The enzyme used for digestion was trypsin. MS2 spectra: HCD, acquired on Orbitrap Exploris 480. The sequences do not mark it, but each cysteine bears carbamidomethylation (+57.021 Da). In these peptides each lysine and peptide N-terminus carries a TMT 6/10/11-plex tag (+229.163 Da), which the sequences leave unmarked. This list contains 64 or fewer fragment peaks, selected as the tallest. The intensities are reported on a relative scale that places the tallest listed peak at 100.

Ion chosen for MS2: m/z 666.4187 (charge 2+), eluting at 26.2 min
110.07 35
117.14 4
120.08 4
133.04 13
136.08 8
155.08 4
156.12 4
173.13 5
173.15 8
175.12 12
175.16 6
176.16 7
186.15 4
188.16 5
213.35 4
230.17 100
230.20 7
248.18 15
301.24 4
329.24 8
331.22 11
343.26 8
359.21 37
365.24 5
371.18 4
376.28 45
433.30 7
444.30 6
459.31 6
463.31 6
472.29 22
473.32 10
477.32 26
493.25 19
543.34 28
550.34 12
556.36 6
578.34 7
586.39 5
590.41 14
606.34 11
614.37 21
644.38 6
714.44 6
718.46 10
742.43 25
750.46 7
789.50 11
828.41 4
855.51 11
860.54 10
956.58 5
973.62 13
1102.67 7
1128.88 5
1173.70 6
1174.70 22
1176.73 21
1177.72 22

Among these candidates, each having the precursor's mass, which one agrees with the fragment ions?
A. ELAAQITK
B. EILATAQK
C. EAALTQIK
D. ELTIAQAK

A fits best.

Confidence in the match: 0.99
Peak assignments:
tag ion	230.17
a1	331.22
b1	359.21
y1	376.28
a2	444.30
y2-H2O	459.31
b2	472.29
y2	477.32
b3	543.34
y3	590.41
b4	614.37
a5	714.44
y4	718.46
b5	742.43
y5	789.50
b6	855.51
y6	860.54
y7	973.62